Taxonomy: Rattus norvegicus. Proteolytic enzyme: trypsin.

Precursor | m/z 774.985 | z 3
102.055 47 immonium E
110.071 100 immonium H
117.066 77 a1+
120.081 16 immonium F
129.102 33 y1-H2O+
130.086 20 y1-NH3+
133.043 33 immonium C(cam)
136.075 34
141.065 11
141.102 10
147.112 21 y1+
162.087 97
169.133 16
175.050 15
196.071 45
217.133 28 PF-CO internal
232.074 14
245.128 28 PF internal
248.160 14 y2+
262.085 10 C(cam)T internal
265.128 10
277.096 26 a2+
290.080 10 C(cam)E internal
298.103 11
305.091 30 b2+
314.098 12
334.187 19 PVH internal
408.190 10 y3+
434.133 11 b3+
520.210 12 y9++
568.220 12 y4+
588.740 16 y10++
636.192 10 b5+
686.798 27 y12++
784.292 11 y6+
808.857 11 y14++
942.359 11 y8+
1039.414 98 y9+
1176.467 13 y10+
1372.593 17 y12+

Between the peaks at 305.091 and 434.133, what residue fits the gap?
For a gap of 129.042, the match is glutamate (E), with residue mass 129.043.

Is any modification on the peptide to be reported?
Yes, this peptide has carbamidomethylation on the N-terminus, carbamidomethylation on C2, carbamidomethylation on C17 and carbamidomethylation on C18.

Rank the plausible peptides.
(cam)-SC(cam)ESDAPFPVHPGTSEC(cam)C(cam)TK
Chance of being right: 0.85
Lower-ranked matches: none in contention

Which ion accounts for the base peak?
The ion observed at m/z 110.071 is immonium H. It represents the immonium ion of histidine.